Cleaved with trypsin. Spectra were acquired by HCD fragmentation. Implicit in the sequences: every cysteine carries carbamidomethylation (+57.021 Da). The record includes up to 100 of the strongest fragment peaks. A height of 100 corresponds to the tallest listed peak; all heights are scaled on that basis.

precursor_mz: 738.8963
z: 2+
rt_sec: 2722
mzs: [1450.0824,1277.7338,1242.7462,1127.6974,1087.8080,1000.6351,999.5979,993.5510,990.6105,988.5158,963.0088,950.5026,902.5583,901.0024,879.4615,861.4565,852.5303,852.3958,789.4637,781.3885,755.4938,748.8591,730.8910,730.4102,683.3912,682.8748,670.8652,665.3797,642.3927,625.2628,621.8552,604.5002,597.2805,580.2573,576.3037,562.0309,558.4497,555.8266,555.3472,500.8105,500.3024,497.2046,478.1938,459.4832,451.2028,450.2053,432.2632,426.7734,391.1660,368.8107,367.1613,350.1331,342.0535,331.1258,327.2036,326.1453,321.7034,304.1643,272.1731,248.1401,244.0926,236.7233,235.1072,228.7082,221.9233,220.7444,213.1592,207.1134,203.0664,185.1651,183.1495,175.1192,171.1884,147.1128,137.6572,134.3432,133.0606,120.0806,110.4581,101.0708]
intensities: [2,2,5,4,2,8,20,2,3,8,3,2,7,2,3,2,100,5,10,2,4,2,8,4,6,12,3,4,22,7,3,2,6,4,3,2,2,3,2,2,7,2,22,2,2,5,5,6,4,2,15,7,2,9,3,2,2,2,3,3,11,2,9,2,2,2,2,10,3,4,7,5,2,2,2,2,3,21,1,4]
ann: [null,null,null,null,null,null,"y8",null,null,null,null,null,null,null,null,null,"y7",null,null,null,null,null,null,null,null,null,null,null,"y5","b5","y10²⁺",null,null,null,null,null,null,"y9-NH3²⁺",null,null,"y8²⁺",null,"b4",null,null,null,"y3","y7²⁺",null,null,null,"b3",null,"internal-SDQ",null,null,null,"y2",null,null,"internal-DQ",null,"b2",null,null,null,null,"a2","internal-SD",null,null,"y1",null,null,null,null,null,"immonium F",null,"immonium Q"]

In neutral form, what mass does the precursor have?
From (m/z − 1.00728) × 2 we get 1475.778 Da.

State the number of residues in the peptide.
A total of 12 residues.

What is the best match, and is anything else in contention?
{"FSDQFPLPLKER": 0.99}